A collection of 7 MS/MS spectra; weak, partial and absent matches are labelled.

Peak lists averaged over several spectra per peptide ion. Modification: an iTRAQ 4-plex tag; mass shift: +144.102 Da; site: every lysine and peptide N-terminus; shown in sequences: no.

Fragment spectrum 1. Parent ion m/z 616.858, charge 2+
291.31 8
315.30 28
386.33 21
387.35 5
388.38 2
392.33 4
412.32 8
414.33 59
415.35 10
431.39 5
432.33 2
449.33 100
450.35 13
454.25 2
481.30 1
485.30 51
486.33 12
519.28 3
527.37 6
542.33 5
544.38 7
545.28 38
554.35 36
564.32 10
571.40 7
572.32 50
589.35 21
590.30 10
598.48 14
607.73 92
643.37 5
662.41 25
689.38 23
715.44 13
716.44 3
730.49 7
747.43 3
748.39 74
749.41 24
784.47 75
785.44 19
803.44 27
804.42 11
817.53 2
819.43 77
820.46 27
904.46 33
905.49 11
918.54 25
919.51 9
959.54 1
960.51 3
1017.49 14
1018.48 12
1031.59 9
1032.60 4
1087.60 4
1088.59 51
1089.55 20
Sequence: GLVASPDGTK
Certainty: very strong
Fragment ions:
291.31 8 y1
315.30 28 b2
386.33 21 a3
387.35 5 ?
388.38 2 ?
392.33 4 y2
412.32 8 ?
414.33 59 b3
415.35 10 b3 iso1
431.39 5 y3-H2O
432.33 2 ?
449.33 100 y3
450.35 13 y3 iso1
454.25 2 ?
481.30 1 ?
485.30 51 b4
486.33 12 b4 iso1
519.28 3 ?
527.37 6 ?
542.33 5 ?
544.38 7 a5
545.28 38 ?
554.35 36 b5-H2O
564.32 10 y4
571.40 7 ?
572.32 50 b5
589.35 21 ?
590.30 10 ?
598.48 14 ?
607.73 92 parent-H2O++
643.37 5 y5-H2O
662.41 25 ?
689.38 23 ?
715.44 13 ?
716.44 3 ?
730.49 7 y6-H2O
747.43 3 ?
748.39 74 y6
749.41 24 y6 iso1
784.47 75 b7
785.44 19 b7 iso1
803.44 27 ?
804.42 11 ?
817.53 2 ?
819.43 77 y7
820.46 27 y7 iso1
904.46 33 ?
905.49 11 ?
918.54 25 y8
919.51 9 y8 iso1
959.54 1 ?
960.51 3 ?
1017.49 14 ?
1018.48 12 ?
1031.59 9 y9
1032.60 4 y9 iso1
1087.60 4 ?
1088.59 51 ?
1089.55 20 ?

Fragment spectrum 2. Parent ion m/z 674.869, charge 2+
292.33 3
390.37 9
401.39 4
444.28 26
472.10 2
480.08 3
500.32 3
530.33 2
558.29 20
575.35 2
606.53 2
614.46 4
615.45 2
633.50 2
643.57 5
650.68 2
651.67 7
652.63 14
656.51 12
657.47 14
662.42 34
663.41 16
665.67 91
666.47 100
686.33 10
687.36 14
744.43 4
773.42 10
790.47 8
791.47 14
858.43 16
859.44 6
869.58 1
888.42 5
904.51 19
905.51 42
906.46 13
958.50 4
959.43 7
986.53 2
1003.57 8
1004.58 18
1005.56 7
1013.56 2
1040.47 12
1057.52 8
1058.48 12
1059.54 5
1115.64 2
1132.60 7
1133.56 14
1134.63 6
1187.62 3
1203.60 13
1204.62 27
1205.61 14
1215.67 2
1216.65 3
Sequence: AEVNQ(deam)GNTVK
Certainty: moderate
Close rivals: AEVNQGN(deam)TVK [very weak]
Fragment ions, assuming the first:
292.33 3 ?
390.37 9 y2
401.39 4 ?
444.28 26 b3
472.10 2 ?
480.08 3 ?
500.32 3 ?
530.33 2 a4
558.29 20 b4
575.35 2 ?
606.53 2 ?
614.46 4 ?
615.45 2 ?
633.50 2 ?
643.57 5 ?
650.68 2 ?
651.67 7 ?
652.63 14 ?
656.51 12 ?
657.47 14 ?
662.42 34 y5
663.41 16 y5 iso1
665.67 91 parent-H2O++
666.47 100 ?
686.33 10 ?
687.36 14 b5
744.43 4 b6
773.42 10 y6-H2O
790.47 8 ?
791.47 14 y6
858.43 16 b7
859.44 6 b7 iso1
869.58 1 ?
888.42 5 y7-NH3
904.51 19 ?
905.51 42 y7
906.46 13 y7 iso1
958.50 4 ?
959.43 7 b8
986.53 2 y8-H2O
1003.57 8 ?
1004.58 18 y8
1005.56 7 y8 iso1
1013.56 2 ?
1040.47 12 b9-H2O
1057.52 8 ?
1058.48 12 b9
1059.54 5 b9 iso1
1115.64 2 y9-H2O
1132.60 7 ?
1133.56 14 y9
1134.63 6 y9 iso1
1187.62 3 ?
1203.60 13 ?
1204.62 27 ?
1205.61 14 ?
1215.67 2 ?
1216.65 3 ?

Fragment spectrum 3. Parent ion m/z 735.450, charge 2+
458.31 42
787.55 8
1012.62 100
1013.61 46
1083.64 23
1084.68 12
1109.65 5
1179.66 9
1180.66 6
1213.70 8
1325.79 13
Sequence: LEAPQLAQIAK
Certainty: strong
Fragment ions:
458.31 42 b3
787.55 8 y6
1012.62 100 y8
1013.61 46 y8 iso1
1083.64 23 y9
1084.68 12 y9 iso1
1109.65 5 ?
1179.66 9 b10
1180.66 6 b10 iso1
1213.70 8 ?
1325.79 13 ?

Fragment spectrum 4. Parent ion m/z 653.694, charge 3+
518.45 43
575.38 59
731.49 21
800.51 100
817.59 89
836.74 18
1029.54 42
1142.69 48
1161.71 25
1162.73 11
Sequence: YYAETVSALNEVLAK
Certainty: weak
Fragment ions:
518.45 43 ?
575.38 59 ?
731.49 21 ?
800.51 100 y6-NH3
817.59 89 y6
836.74 18 ?
1029.54 42 b8
1142.69 48 b9
1161.71 25 ?
1162.73 11 ?

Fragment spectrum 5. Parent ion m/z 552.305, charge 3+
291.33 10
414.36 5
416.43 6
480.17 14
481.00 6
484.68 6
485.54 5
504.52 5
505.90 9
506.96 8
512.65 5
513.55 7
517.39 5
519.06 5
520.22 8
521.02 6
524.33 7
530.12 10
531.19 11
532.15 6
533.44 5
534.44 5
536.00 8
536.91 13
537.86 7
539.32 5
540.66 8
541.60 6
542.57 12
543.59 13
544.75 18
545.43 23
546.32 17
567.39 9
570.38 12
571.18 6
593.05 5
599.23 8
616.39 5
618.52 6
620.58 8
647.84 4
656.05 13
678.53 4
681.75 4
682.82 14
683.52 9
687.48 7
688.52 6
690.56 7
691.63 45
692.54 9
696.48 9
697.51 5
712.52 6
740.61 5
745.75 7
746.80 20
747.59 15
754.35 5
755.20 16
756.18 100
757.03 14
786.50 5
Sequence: EAAEAAKEFEK
Certainty: very strong
Fragment ions:
291.33 10 y1
414.36 5 ?
416.43 6 b3
480.17 14 ?
481.00 6 ?
484.68 6 ?
485.54 5 ?
504.52 5 ?
505.90 9 ?
506.96 8 ?
512.65 5 ?
513.55 7 ?
517.39 5 ?
519.06 5 ?
520.22 8 ?
521.02 6 ?
524.33 7 ?
530.12 10 ?
531.19 11 ?
532.15 6 ?
533.44 5 ?
534.44 5 ?
536.00 8 b8-H2O++
536.91 13 ?
537.86 7 ?
539.32 5 ?
540.66 8 ?
541.60 6 ?
542.57 12 ?
543.59 13 ?
544.75 18 b8++
545.43 23 b4
546.32 17 ?
567.39 9 y3
570.38 12 ?
571.18 6 ?
593.05 5 ?
599.23 8 ?
616.39 5 b5
618.52 6 ?
620.58 8 y8++
647.84 4 ?
656.05 13 y9++
678.53 4 ?
681.75 4 ?
682.82 14 ?
683.52 9 ?
687.48 7 b6
688.52 6 ?
690.56 7 ?
691.63 45 y10++
692.54 9 ?
696.48 9 y4
697.51 5 y4 iso1
712.52 6 ?
740.61 5 ?
745.75 7 ?
746.80 20 ?
747.59 15 ?
754.35 5 ?
755.20 16 ?
756.18 100 ?
757.03 14 ?
786.50 5 ?

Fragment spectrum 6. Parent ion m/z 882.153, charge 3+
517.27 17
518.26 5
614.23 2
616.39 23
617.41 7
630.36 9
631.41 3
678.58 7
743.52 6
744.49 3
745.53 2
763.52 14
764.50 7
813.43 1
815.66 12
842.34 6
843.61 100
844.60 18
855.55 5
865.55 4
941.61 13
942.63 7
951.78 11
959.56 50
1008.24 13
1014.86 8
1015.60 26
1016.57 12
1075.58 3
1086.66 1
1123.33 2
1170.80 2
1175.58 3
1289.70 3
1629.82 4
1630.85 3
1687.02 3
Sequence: WADIIKPGSVNTDPVFPNNK
Certainty: strong
Fragment ions:
517.27 17 b3
518.26 5 b3 iso1
614.23 2 ?
616.39 23 y4
617.41 7 y4 iso1
630.36 9 b4
631.41 3 b4 iso1
678.58 7 b10++
743.52 6 b5
744.49 3 b5 iso1
745.53 2 ?
763.52 14 y5
764.50 7 y5 iso1
813.43 1 ?
815.66 12 y14++
842.34 6 ?
843.61 100 b13++
844.60 18 ?
855.55 5 ?
865.55 4 ?
941.61 13 b15++ or y7-H2O
942.63 7 ?
951.78 11 y15++
959.56 50 y7
1008.24 13 y16++
1014.86 8 b16++
1015.60 26 b6
1016.57 12 b6 iso1
1075.58 3 ?
1086.66 1 ?
1123.33 2 ?
1170.80 2 ?
1175.58 3 y9
1289.70 3 y10
1629.82 4 y14
1630.85 3 y14 iso1
1687.02 3 ?

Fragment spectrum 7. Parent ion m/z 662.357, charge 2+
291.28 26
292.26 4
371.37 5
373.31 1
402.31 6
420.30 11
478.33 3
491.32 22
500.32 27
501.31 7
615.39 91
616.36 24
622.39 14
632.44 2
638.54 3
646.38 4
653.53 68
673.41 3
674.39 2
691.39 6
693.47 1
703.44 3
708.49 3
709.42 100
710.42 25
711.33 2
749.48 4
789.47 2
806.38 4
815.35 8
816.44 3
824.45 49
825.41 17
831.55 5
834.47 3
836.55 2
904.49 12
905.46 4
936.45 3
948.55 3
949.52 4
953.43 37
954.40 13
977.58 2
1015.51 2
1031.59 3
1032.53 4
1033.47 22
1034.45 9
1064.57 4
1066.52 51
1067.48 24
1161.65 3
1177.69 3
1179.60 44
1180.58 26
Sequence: LLEDSMAEK
Certainty: very strong
Fragment ions:
291.28 26 y1
292.26 4 ?
371.37 5 b2
373.31 1 ?
402.31 6 y2-H2O
420.30 11 y2
478.33 3 ?
491.32 22 y3
500.32 27 b3
501.31 7 b3 iso1
615.39 91 b4
616.36 24 b4 iso1
622.39 14 y4
632.44 2 ?
638.54 3 ?
646.38 4 ?
653.53 68 parent-H2O++
673.41 3 ?
674.39 2 ?
691.39 6 y5-H2O
693.47 1 ?
703.44 3 ?
708.49 3 ?
709.42 100 y5
710.42 25 y5 iso1
711.33 2 ?
749.48 4 ?
789.47 2 ?
806.38 4 y6-H2O
815.35 8 b6-H2O
816.44 3 ?
824.45 49 y6
825.41 17 y6 iso1
831.55 5 ?
834.47 3 ?
836.55 2 ?
904.49 12 b7
905.46 4 b7 iso1
936.45 3 y7-NH3
948.55 3 ?
949.52 4 ?
953.43 37 y7
954.40 13 y7 iso1
977.58 2 ?
1015.51 2 b8-H2O
1031.59 3 ?
1032.53 4 ?
1033.47 22 b8
1034.45 9 b8 iso1
1064.57 4 ?
1066.52 51 y8
1067.48 24 y8 iso1
1161.65 3 ?
1177.69 3 ?
1179.60 44 ?
1180.58 26 ?

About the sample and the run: The sample originates from Arabidopsis thaliana. MS2 fragmentation method: CID. Fragment masses are of low resolution, good to about 0.5 m/z.